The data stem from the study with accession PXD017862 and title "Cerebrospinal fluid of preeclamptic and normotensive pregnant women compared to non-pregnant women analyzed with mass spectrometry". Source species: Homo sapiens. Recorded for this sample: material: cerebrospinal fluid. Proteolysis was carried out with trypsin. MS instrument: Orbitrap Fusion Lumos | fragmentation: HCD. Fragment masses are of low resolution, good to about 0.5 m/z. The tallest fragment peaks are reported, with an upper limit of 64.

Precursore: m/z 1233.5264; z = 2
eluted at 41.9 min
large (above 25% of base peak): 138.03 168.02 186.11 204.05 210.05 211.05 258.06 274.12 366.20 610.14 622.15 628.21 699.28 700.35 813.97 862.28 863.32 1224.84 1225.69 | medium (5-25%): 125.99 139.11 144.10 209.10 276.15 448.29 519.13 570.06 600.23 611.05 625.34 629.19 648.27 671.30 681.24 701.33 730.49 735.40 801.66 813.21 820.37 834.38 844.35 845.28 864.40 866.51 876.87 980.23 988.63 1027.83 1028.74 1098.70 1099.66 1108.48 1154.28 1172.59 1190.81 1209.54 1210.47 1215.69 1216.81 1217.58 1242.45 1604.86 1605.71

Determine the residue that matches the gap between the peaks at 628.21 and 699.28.
The interval measures 71.07 and matches alanine (A), residue mass 71.04.

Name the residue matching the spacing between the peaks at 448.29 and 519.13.
The difference is 70.84, which corresponds to alanine (A), residue mass 71.04.

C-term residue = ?
Lysine, symbol K.

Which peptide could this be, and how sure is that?
EECEHAYPGQITQNMLCAGDEK (99%)

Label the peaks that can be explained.
258.06 y2-H2O | 276.15 y2 | 448.29 y4 | 519.13 y5 | 600.23 a5 | 610.14 b5-H2O | 611.05 b5-H2O M+1 | 622.15 y6 | 628.21 b5 | 629.19 b5 M+1 | 681.24 b6-H2O | 699.28 b6 | 700.35 b6 M+1 | 735.40 y7 | 834.38 a7 | 844.35 b7-H2O | 862.28 b7 | 863.32 b7 M+1 | 866.51 y8 or b15++ | 980.23 y9 | 988.63 y18++ | 1108.48 y10 | 1209.54 y11 | 1604.86 y15 | 1605.71 y15 M+1

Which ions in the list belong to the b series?
b5, b6 and b7.